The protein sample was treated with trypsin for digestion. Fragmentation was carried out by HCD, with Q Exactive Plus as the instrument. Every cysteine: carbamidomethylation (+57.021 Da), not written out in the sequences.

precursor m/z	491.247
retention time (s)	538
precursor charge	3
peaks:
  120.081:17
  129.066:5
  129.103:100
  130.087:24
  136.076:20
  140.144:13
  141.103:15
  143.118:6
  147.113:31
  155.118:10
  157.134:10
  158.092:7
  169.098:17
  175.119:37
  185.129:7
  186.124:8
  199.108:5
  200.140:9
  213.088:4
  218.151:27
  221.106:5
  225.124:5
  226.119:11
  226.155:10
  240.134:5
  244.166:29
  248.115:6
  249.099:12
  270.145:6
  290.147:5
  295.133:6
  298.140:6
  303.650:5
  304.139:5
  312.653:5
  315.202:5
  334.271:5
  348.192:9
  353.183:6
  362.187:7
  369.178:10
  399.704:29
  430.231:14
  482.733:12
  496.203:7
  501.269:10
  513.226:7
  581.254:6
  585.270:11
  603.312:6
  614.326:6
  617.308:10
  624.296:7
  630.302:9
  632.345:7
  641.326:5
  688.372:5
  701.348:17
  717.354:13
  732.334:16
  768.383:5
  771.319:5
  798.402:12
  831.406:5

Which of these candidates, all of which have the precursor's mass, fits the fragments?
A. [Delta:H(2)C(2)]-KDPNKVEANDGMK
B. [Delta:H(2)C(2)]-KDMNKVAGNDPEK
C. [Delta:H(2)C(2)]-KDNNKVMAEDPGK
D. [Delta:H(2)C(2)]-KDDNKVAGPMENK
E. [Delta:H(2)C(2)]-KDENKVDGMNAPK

Best fit: E

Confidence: 90%
Marked peaks: y1-H2O (129.103), y1-NH3 (130.087), y1 (147.113), b1 (155.118), y2-H2O (226.155), y2 (244.166), b4-H2O^2 (248.115), b2 (270.145), b5-NH3^2 (312.653), y3 (315.202), b6-NH3^2 (362.187), b4-NH3 (496.203), b4 (513.226), y6 (617.308), b5-NH3 (624.296), b5 (641.326), y7 (732.334), y8 (831.406)